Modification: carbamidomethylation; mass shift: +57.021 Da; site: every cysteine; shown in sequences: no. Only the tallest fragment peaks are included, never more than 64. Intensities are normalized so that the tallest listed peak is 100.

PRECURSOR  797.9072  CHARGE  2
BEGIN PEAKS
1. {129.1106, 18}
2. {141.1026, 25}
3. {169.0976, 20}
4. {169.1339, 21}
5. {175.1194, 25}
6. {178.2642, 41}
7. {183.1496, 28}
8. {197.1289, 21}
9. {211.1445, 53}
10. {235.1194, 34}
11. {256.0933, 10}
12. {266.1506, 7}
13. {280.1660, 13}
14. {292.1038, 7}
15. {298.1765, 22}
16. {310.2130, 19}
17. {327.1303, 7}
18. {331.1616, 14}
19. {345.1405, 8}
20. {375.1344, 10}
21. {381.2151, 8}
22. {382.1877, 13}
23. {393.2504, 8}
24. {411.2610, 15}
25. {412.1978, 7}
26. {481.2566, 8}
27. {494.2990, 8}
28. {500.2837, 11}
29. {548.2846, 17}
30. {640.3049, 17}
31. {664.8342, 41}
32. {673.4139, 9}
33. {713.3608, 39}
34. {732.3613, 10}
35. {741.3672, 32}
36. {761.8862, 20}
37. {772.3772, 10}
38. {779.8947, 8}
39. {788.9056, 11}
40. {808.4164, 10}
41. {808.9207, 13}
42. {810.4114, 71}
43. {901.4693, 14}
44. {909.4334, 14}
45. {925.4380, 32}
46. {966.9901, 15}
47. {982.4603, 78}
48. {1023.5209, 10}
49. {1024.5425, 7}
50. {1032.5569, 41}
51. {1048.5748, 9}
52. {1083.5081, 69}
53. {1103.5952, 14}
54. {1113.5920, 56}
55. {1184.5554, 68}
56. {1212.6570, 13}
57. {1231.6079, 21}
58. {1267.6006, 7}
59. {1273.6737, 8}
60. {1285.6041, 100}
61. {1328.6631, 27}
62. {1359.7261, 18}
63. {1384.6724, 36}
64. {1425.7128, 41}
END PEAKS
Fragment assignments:
- 175.1194: y1
- 640.3049: y6
- 810.4114: y8
- 925.4380: y9
- 982.4603: y10
- 1083.5081: y11
- 1184.5554: y12
- 1285.6041: y13
- 1384.6724: y14
- 741.3672: y15++
- 211.1445: b2
- 310.2130: b3
- 411.2610: b4
- 1267.6006: y13-H2O
- 732.3613: y15-H2O++
- 393.2504: b4-H2O
- 494.2990: b5-H2O
- 183.1496: a2
- 788.9056: prec-H2O++
- 169.1339: internal PV-CO
- 197.1289: internal PV
- 280.1660: internal PVT-H2O
- 298.1765: internal PVT
Best candidate: LPVTTTGN(deam)GLSSYAGR
Certainty: very high, 99%
Competing matches: nothing close
Elemental formula: C68H111N19O25 | Monoisotopic mass: 1593.7999 Da | Matched intensity: 51% | Precursor neutral mass: 1593.800 Da

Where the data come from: The sample originates from Rhizobium etli CFN 42. Recorded for this sample: strain: CFN42; material: free-living cells; setting: free-living culture; time: 6 h growth; medium: minimal medium with ammonium chloride and succinate. The digesting enzyme was trypsin. MS/MS on LTQ, fragmentation by HCD.